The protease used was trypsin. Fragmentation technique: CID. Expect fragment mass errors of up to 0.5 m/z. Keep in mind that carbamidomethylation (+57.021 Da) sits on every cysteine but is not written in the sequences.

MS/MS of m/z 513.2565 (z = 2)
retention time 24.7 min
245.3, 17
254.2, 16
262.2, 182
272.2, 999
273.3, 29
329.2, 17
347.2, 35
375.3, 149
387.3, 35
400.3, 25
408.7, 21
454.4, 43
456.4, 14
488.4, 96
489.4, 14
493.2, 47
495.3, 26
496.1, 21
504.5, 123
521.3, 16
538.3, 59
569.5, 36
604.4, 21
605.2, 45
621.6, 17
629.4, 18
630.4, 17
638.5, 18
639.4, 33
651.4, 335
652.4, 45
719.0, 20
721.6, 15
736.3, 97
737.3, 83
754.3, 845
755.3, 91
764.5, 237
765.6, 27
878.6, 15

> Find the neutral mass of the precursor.
The calculation (m/z − 1.00728) × 2 returns 1024.498 Da.

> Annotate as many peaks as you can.
262.2 [b2+], 272.2 [y2+], 347.2 [a3+], 375.3 [b3+], 387.3 [y3+], 488.4 [y4+], 489.4 [y4+ iso1], 504.5 [p-H2O++], 538.3 [b4+], 639.4 [b5+], 651.4 [y5+], 652.4 [y5+ iso1], 736.3 [b6-H2O+], 754.3 [b6+], 755.3 [b6+ iso1], 764.5 [y6+], 765.6 [y6+ iso1]

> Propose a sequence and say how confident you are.
FNIYTDPR, 99%

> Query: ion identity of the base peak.
m/z 272.2 is labelled y2+, which refers to the last 2 residues (PR), charge 1+.